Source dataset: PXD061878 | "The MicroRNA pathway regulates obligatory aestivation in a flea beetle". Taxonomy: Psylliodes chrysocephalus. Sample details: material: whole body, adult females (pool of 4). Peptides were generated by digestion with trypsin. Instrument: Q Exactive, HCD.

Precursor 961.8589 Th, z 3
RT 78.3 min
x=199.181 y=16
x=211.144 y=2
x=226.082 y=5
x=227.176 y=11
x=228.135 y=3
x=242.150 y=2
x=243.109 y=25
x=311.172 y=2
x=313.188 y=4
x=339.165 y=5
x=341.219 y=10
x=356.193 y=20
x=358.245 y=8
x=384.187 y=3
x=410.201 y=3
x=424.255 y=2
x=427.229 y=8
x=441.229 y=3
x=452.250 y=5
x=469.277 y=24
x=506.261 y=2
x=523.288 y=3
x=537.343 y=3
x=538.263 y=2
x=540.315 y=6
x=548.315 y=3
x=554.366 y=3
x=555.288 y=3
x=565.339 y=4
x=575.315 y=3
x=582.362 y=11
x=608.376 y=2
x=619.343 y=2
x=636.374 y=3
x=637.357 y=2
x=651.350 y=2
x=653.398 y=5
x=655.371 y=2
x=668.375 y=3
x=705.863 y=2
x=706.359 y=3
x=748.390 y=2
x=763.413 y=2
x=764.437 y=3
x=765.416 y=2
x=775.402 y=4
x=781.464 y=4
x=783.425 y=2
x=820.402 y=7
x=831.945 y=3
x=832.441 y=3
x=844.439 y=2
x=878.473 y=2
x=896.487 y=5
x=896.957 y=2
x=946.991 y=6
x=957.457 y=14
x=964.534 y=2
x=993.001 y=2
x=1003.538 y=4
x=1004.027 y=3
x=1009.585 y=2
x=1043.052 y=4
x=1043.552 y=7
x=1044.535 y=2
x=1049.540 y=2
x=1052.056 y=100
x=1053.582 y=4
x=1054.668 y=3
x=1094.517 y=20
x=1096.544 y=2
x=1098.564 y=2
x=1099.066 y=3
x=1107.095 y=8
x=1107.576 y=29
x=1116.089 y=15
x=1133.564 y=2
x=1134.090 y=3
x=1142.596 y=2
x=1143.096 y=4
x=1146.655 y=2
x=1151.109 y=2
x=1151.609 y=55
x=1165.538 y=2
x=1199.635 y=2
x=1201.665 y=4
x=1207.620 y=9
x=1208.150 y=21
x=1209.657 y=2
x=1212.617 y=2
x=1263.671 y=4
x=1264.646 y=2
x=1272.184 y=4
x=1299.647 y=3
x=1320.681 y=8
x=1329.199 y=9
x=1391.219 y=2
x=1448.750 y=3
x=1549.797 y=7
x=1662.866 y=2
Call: IINQLAQPLTEITQLIHHNMSALER
Probability correct: 99%
Modified residues: none | Chemical formula: C126H211N37O38S | Precursor mass error: +3.9 ppm | Cleavages seen: 18 of 24 | Protein match: DUF8206 domain-containing protein (PSYICH_LOCUS11019, A0A9P0CYN2) | Location: 308-332 | Precursor neutral mass: 2882.555 Da
Assignments: 575.315 y5, 706.359 y6 +M, 820.402 y7 +N, 957.457 y8 +H, 1094.517 y9 +H, 1207.620 y10 +I, 1320.681 y11 +L, 1448.750 y12 +Q, 1549.797 y13 +T, 775.402 y13^2, 1662.866 y14 +I, 831.945 y14^2, 946.991 y16^2 +TE, 1003.538 y17^2 +L, 1052.056 y18^2 +P, 1116.089 y19^2 +Q, 1151.609 y20^2 +A, 1208.150 y21^2 +L, 1272.184 y22^2 +Q, 1329.199 y23^2 +N, 227.176 b2 +II, 341.219 b3 +N, 469.277 b4 +Q, 582.362 b5 +L, 653.398 b6 +A, 781.464 b7 +Q, 1043.052 y18-H2O^2, 1043.552 y18-NH3^2, 1107.095 y19-H2O^2, 1107.576 y19-NH3^2, 1142.596 y20-H2O^2, 1143.096 y20-NH3^2, 1199.635 y21-NH3^2, 1263.671 y22-NH3^2, 452.250 b4-NH3, 565.339 b5-NH3, 636.374 b6-NH3, 764.437 b7-NH3, 199.181 a2, 554.366 a5, 211.144 int. PL, 228.135 int. IN, 242.150 int. QL, 243.109 int. NQ, 313.188 int. QLA, 356.193 int. INQ, 427.229 int. NQLA, 655.371 int. PLTEIT, 832.441 y14^2 M+1